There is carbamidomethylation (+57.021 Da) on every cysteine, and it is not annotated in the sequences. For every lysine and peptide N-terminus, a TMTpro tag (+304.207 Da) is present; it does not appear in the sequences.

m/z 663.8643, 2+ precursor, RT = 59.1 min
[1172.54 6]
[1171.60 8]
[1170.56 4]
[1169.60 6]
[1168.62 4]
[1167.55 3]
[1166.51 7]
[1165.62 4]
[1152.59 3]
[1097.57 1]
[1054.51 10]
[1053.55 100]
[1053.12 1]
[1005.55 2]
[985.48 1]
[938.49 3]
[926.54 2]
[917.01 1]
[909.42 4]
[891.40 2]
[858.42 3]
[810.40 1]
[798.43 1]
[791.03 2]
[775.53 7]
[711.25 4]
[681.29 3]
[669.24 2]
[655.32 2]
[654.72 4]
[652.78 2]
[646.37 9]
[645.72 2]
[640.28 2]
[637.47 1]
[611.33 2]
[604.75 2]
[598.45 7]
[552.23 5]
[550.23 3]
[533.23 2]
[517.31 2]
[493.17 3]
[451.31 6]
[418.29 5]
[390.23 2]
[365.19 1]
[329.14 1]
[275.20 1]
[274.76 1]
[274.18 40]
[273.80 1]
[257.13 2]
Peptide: IVEEYDVR - 99%
Formula: C53[13C]7H96N12[15N]2O19
Monoisotopic mass: 1325.7152 Da
Bonds covered: 7 of 7
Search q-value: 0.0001
From protein: ABC transporter ATP-binding protein (KY5_5019, A0A291QEU7)
Residues: 366-373
Protein's organism: Streptomyces formicae
Measured neutral mass: 1325.714 Da
Order taken from the database: none
Peak assignments: 274.18 is y2 | 418.29 is b1 | 517.31 is b2 | 552.23 is y4 | 646.37 is b3 | 681.29 is y5 | 775.53 is b4 | 909.42 is y7 | 938.49 is b5 | 1053.55 is b6 | 1054.51 is b6 isotope | 1152.59 is b7

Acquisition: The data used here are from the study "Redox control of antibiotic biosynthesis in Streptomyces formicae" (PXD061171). Sample source (organism): Streptomyces formicae. Experimental condition: material: whole-cell biomass; medium: SFM agar; time: 5 days growth. Digest: trypsin. Fragmentation by CID; spectra measured on Orbitrap Eclipse. Expect fragment mass errors of up to 0.5 m/z.